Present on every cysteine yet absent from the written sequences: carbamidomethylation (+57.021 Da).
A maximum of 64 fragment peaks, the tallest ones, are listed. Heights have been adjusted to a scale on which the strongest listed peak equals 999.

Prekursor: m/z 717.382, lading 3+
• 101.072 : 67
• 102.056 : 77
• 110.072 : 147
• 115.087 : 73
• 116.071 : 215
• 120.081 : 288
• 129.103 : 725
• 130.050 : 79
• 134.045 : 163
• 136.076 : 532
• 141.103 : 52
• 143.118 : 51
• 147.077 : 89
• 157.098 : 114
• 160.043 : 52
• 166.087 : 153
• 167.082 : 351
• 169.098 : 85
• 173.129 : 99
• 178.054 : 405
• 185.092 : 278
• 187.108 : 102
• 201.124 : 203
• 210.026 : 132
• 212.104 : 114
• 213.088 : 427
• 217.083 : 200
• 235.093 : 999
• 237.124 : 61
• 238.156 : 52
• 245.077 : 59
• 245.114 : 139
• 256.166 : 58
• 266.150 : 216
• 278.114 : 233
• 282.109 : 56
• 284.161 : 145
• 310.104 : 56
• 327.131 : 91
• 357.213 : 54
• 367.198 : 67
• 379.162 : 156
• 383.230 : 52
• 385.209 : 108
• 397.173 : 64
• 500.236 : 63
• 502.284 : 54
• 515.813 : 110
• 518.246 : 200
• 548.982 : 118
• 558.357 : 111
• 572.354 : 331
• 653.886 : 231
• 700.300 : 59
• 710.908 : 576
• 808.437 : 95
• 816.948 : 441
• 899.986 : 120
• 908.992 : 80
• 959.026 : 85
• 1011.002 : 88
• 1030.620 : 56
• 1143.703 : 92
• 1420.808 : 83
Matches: {"KKGARFVSVGIYNPDPSVTD": 0.90}
PTMs: none; Formula: C96H152N26O30; Intensity explained: 74%; Cleavages seen: 9 of 19; Measured neutral mass: 2149.124 Da; Order not fixed by the main ion series: G3-G10, P14-D15, P16-S17
Identified fragments: {"y(1)": 134.045, "y(2)": 235.093, "y(5)": 518.246, "b(2)(2+)": 129.103, "b(10)": 1030.620, "b(10)(2+)": 515.813, "b(11)": 1143.703, "b(11)(2+)": 572.354, "b(12)(2+)": 653.886, "b(13)": 1420.808, "b(13)(2+)": 710.908, "b(15)(2+)": 816.948, "b(17)(2+)": 908.992, "y(2)-H2O": 217.083, "y(5)-H2O": 500.236, "b(15)-NH3(2+)": 808.437, "b(17)-H2O(2+)": 899.986, "int(VG)": 157.098, "int(PS-H2O)": 167.082, "int(VS-H2O)": 169.098, "int(VT-CO)": 173.129, "int(PS)": 185.092, "int(VS)": 187.108, "int(VT)": 201.124, "int(NP)": 212.104, "int(PD)": 213.088, "int(PSV-H2O)": 266.150, "int(YN)": 278.114, "int(PSV)": 284.161, "int(NPD)": 327.131, "int(SVGI)": 357.213, "int(PSVT)": 385.209, "int(PDPS)": 397.173, "imm. F": 120.081, "imm. Y": 136.076}

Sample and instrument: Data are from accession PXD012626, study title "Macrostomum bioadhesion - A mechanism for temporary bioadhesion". The sample was obtained from Macrostomum lignano. Recorded for this sample: strain: DV1; material: tail tissue; extract: deglycosylated. The peptides result from digestion with Lys-N. Acquisition details: instrument Q Exactive, fragmentation HCD.